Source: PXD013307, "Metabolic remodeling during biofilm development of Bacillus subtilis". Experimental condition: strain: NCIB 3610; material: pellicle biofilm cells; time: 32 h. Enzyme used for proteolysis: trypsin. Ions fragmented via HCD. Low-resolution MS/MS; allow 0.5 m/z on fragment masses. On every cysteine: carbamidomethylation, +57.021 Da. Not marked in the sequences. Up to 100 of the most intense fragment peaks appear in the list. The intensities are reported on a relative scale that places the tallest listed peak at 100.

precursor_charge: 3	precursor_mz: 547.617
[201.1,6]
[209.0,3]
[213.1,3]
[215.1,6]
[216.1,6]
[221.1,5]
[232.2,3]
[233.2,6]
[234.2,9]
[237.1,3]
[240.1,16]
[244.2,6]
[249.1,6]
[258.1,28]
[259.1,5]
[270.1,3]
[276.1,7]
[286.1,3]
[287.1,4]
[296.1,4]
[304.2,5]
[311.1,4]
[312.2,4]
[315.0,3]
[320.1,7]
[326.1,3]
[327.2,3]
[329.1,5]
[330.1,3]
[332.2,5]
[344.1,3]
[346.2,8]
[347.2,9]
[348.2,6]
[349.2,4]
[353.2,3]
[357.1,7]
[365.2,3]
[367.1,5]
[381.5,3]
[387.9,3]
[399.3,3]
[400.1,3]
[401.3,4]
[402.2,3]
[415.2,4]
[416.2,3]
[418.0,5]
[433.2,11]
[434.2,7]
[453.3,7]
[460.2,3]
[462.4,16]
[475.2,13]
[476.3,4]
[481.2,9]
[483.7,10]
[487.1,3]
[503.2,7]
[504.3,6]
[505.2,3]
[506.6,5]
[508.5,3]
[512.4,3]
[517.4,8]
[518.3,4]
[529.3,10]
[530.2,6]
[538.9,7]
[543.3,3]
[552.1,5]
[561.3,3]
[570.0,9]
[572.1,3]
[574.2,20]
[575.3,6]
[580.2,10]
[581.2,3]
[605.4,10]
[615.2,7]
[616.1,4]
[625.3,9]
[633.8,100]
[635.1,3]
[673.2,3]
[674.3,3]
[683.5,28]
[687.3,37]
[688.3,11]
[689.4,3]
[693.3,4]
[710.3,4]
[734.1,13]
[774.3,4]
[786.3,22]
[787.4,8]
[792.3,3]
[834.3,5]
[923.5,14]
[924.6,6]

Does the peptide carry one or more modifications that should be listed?
No, there is none to report.

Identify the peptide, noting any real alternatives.
SSTVGASQHVIVENGR (firm)

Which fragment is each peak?
y2: 232.2
b3-H2O: 258.1
b3: 276.1
y8(2+): 462.4
y4: 475.2
y4 M+1: 476.3
b6: 503.2
y9-H2O(2+): 517.4
y10(2+): 570.0
y5: 574.2
y5 M+1: 575.3
y11(2+): 605.4
y12(2+): 633.8
y13(2+): 683.5
y6: 687.3
y6 M+1: 688.3
y14(2+) or b15(2+): 734.1
y7: 786.3
y7 M+1: 787.4
y8: 923.5
y8 M+1: 924.6

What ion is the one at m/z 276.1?
m/z 276.1: b3, the first 3 residues (SST), charge 1+.

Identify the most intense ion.
The signal at m/z 633.8 is annotated y12(2+): the last 12 residues (GASQHVIVENGR), charge 2+.

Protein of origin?
UPF0047 protein YugU (yugU, O05243), residues 89 to 104.